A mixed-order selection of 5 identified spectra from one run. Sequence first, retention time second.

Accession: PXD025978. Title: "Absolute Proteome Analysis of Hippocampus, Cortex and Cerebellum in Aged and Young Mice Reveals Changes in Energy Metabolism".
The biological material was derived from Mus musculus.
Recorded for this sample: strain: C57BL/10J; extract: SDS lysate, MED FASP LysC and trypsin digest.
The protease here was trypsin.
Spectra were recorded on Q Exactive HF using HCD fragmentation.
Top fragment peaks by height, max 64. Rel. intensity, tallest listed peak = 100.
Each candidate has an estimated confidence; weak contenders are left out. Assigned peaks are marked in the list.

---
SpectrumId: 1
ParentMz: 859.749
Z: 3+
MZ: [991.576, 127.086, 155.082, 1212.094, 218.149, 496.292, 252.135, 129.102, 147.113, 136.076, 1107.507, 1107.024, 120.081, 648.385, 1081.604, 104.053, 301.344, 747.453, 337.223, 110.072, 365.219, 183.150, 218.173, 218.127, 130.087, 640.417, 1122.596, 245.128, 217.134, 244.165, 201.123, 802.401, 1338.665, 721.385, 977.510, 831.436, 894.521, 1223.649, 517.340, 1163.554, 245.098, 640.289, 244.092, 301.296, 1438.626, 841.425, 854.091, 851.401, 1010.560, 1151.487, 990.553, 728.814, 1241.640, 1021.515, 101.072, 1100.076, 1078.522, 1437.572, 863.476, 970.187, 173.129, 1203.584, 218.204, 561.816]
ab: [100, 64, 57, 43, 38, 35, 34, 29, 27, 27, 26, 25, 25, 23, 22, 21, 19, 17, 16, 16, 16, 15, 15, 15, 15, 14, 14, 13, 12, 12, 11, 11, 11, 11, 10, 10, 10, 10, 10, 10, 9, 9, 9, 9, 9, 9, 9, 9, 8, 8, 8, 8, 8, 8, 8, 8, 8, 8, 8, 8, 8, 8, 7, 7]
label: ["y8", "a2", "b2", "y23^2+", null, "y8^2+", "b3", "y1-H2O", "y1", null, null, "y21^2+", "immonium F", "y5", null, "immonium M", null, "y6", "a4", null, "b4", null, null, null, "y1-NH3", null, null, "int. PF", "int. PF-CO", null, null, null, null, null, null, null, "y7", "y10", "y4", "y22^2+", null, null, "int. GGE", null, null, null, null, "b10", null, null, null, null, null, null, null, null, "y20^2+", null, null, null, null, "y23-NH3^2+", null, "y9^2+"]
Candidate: GPPLGGGEGETESADTMPFVMLTRK (very strong)
tR = 94.0 min

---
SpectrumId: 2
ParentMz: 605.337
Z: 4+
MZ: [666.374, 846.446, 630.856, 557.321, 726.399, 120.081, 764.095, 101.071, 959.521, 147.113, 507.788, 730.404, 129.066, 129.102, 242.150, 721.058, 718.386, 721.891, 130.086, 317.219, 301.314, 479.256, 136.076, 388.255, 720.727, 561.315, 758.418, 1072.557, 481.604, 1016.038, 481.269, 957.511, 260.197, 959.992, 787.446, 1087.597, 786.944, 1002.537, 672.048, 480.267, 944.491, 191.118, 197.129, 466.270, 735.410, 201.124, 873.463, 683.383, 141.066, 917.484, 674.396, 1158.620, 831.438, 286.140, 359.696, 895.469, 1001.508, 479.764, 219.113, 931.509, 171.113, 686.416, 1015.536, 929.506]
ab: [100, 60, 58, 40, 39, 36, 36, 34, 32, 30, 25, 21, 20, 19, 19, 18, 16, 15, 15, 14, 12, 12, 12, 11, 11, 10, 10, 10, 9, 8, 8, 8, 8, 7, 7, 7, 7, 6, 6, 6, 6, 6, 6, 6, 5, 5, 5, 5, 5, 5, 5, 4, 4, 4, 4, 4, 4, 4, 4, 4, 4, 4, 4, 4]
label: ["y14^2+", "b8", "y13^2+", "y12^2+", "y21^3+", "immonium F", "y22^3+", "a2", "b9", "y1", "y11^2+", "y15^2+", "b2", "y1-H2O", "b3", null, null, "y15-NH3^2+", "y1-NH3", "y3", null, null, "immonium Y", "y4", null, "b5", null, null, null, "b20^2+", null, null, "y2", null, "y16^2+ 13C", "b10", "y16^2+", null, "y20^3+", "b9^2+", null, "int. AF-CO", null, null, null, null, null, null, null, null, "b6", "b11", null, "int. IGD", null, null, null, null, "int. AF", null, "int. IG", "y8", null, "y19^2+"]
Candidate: GALYRIGDLQAFVGRDAGGIAGLK (very strong)
tR = 97.0 min

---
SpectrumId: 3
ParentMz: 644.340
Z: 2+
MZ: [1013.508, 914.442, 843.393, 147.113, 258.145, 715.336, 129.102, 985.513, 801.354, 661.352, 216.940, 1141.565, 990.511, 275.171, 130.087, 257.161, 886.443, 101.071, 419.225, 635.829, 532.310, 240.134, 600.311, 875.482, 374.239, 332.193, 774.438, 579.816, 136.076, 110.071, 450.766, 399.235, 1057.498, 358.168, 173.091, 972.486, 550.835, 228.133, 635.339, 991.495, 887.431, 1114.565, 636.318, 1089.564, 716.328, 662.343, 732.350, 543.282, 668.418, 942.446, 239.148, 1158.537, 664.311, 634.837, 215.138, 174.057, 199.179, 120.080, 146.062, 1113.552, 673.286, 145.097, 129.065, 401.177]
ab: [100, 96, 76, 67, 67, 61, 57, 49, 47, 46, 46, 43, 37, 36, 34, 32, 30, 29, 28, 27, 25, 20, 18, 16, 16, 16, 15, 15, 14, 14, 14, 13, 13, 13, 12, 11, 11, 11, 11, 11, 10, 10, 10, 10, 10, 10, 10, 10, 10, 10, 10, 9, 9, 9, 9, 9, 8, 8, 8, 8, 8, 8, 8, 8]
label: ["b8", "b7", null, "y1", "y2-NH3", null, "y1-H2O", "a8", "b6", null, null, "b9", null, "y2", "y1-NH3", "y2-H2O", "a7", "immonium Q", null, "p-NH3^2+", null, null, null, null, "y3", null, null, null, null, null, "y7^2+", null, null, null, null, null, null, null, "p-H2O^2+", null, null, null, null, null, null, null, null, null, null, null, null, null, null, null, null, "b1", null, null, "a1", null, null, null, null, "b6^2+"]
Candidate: [Acetyl]-MVDREQLVQK (very strong)
Probable second peptide in the scan: RIEGSGDQVDTLELSGGAK (3+, m/z 644.66): y4 332.19, b3 399.24, y5 419.23, y6 532.31, b6 600.31, y7 661.35, b7 715.34, y8 774.44, b8 843.39, y9 875.48, y10 990.51, b11 1158.54
tR = 51.3 min

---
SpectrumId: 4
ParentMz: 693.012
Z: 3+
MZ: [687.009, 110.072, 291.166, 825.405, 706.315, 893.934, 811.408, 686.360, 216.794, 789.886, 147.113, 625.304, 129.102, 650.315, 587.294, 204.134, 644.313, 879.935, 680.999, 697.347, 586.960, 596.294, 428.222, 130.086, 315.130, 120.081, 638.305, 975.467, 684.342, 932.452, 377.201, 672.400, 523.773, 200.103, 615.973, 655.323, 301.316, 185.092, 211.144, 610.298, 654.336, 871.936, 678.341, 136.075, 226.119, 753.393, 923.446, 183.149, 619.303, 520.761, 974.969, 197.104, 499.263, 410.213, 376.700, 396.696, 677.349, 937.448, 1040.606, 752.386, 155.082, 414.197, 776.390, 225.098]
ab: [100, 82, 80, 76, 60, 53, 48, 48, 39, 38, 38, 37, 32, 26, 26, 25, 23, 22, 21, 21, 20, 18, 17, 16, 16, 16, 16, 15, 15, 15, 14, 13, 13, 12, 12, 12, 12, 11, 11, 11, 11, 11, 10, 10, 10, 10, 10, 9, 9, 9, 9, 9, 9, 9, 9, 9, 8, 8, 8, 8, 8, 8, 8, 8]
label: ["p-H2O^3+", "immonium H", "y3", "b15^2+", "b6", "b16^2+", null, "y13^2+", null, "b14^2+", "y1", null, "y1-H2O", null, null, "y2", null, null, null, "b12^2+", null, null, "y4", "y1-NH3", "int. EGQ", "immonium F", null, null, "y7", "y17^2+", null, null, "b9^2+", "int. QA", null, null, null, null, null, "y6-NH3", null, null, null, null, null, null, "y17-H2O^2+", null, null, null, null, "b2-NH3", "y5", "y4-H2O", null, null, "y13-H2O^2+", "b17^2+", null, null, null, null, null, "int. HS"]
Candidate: GRTFEDIARAFEGQAHSGK (very strong)
tR = 67.7 min

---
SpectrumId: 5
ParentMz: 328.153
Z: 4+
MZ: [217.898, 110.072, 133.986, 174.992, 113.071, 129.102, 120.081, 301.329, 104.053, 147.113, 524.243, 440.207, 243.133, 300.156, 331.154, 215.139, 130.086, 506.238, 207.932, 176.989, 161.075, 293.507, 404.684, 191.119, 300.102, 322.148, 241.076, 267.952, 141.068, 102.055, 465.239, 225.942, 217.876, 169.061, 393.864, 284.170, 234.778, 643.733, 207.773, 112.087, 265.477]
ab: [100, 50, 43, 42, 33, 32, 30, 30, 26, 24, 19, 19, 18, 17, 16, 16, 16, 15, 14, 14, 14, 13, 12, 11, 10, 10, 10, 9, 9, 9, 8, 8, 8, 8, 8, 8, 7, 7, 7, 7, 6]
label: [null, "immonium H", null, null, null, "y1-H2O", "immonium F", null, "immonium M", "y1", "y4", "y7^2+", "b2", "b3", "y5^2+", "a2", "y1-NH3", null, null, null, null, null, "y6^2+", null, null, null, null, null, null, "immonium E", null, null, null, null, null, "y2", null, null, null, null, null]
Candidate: LEGMAFHHCHK (very strong)
tR = 19.7 min